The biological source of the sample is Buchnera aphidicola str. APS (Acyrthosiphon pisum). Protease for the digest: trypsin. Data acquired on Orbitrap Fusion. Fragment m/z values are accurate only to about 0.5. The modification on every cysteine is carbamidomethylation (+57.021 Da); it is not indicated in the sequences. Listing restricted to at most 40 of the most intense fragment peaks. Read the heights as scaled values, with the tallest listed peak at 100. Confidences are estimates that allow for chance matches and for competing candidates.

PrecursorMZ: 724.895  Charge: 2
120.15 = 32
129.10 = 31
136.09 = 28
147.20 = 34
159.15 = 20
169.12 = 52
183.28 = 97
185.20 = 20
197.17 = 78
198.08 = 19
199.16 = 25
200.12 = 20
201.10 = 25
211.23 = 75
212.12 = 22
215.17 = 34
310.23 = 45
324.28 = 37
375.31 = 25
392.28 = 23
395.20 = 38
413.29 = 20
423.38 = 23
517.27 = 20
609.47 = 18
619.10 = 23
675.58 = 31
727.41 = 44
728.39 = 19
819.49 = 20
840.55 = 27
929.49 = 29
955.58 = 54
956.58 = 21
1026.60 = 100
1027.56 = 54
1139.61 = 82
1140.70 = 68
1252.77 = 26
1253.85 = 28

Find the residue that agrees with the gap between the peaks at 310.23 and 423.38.
The step is 113.15; leucine or isoleucine (L/I) has residue mass 113.08 and matches it.

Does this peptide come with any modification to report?
No modification to report.

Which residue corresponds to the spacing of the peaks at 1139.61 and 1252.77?
The observed gap, 113.16, agrees with the residue mass of leucine or isoleucine (L/I), 113.08.

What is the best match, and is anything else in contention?
VPIIADISTFNMK
How sure: confident
Other candidates: none close

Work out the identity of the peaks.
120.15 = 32 imm. F
129.10 = 31 y1-H2O
136.09 = 28 ?
147.20 = 34 y1
159.15 = 20 ?
169.12 = 52 a2
183.28 = 97 ?
185.20 = 20 ?
197.17 = 78 b2
198.08 = 19 ?
199.16 = 25 ?
200.12 = 20 ?
201.10 = 25 ?
211.23 = 75 ?
212.12 = 22 ?
215.17 = 34 ?
310.23 = 45 b3
324.28 = 37 ?
375.31 = 25 y3-NH3
392.28 = 23 y3
395.20 = 38 ?
413.29 = 20 ?
423.38 = 23 b4
517.27 = 20 ?
609.47 = 18 b6
619.10 = 23 ?
675.58 = 31 y12^2
727.41 = 44 y6
728.39 = 19 y6 13C
819.49 = 20 ?
840.55 = 27 y7
929.49 = 29 ?
955.58 = 54 y8
956.58 = 21 y8 13C
1026.60 = 100 y9
1027.56 = 54 y9 13C
1139.61 = 82 y10
1140.70 = 68 y10 13C
1252.77 = 26 y11
1253.85 = 28 ?

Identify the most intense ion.
The identity of the m/z 1026.60 peak is y9: the last 9 residues (ADISTFNMK), charge 1+.